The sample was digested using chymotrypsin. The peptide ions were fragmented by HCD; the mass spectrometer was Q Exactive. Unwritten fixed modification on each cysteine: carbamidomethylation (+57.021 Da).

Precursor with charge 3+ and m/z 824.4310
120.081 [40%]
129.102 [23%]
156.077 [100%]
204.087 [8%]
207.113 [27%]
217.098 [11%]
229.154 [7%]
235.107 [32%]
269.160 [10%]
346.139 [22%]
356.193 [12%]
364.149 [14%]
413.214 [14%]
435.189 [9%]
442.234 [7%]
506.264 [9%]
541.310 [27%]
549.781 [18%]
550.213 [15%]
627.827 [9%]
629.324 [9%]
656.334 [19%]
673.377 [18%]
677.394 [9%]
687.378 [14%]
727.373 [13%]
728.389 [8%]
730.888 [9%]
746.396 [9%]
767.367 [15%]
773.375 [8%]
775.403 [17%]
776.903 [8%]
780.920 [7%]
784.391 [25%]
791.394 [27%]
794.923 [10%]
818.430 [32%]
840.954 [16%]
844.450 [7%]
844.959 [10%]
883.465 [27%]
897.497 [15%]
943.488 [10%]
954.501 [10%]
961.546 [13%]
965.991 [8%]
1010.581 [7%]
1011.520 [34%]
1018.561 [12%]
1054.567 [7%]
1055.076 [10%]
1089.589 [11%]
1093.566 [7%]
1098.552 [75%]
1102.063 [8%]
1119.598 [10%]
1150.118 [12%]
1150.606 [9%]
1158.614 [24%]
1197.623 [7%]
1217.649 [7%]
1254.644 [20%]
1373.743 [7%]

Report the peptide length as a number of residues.
Residue count: 24.

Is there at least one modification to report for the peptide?
The answer is no.

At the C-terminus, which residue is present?
Histidine (H).

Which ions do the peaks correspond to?
156.077: y1 +H
269.160: y2 +I
356.193: y3 +S
413.214: y4 +G
207.113: y4++
541.310: y5 +K
656.334: y6 +D
784.391: y7 +Q
883.465: y8 +V
442.234: y8++
954.501: y9 +A
1011.520: y10 +G
506.264: y10++
1098.552: y11 +S
549.781: y11++
1197.623: y12 +V
1254.644: y13 +G
627.827: y13++
727.373: y15++ +AQ
776.903: y16++ +V
840.954: y17++ +K
897.497: y18++ +I
961.546: y19++ +K
1054.567: y21++ +AD
746.396: y22+++ +E
235.107: b2 +FS
364.149: b3 +E
435.189: b4 +A
550.213: b5 +D
791.394: b7 +KI
1018.561: b9 +KV
1089.589: b10 +A
1217.649: b11 +Q
1373.743: b13 +GV
687.378: b13++
730.888: b14++ +S
794.923: b16++ +GA
844.450: b17++ +V
965.991: b19++ +QD
1102.063: b22++ +KGS
1158.614: b23++ +I
767.367: y7-NH3
217.098: b2-H2O
346.139: b3-H2O
773.375: b7-H2O
629.324: b12-NH3++
1093.566: b22-NH3++
818.430: prec-H2O+++
120.081: immonium F
844.959: b17++ isotope
1055.076: y21++ isotope

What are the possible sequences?
FSEADKIKVAQGVSGAVQDKGSIH
Estimated probability: 99%